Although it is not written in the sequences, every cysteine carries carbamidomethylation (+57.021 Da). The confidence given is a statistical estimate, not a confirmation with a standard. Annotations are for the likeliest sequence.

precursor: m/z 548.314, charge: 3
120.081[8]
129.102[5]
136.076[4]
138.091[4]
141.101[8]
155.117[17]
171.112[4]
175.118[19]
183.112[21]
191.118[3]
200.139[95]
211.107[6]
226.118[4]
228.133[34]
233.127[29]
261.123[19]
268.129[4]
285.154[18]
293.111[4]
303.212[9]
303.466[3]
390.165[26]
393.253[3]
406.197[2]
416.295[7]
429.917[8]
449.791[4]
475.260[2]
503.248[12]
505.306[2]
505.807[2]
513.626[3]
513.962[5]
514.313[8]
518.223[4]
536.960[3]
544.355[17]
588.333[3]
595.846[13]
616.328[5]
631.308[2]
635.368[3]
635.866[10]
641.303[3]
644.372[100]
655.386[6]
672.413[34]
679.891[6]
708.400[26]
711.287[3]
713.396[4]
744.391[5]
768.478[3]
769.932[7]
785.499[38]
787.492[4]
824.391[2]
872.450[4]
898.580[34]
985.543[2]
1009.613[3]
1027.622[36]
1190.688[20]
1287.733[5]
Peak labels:
mz,ion
136.076,Y immonium
171.112,int. LG
175.118,y1
200.139,a2
211.107,b2-17
226.118,int. GAP
228.133,b2
233.127,int. PY-28
261.123,int. PY
268.129,b3-17
285.154,b3
293.111,int. YE
303.212,y2
390.165,int. PYE
393.253,y6(2+)
406.197,int. YEL
416.295,y3
449.791,y7(2+)
503.248,int. PYEL
505.306,y8-18(2+)
505.807,y8-18(2+)+i
514.313,y8(2+)
544.355,y4
595.846,y9(2+)
616.328,int. PYELL
635.368,y10-18(2+)
644.372,y10(2+)
655.386,y5-17
672.413,y5
679.891,y11(2+)
708.400,y12(2+)
744.391,int. PYELLQ
785.499,y6
898.580,y7
1009.613,y8-18
1027.622,y8
1190.688,y9
1287.733,y10
Plausible peptides:
#1 NLGAPYELLQQIKR, 0.99
Modifications: none; Formula: C74H123N21O21; Monoisotopic mass: 1641.9202 Da; Share of listed intensity explained: 83%; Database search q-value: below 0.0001; Protein match: Pyridoxal 5'-phosphate synthase subunit PdxS (pdxS, A0ABN3ZF65); Residues: 188-201; Species: Bacillus atrophaeus; Precursor neutral mass: 1641.920 Da

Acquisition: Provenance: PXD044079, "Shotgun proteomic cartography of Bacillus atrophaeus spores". The biological material was derived from Bacillus atrophaeus ATCC 9372. Conditions of this sample: strain: ATCC 9372; material: spores; extract: SDS-PAGE single band, trypsin digest. Proteolysis: trypsin. The measurements were made on Q Exactive HF.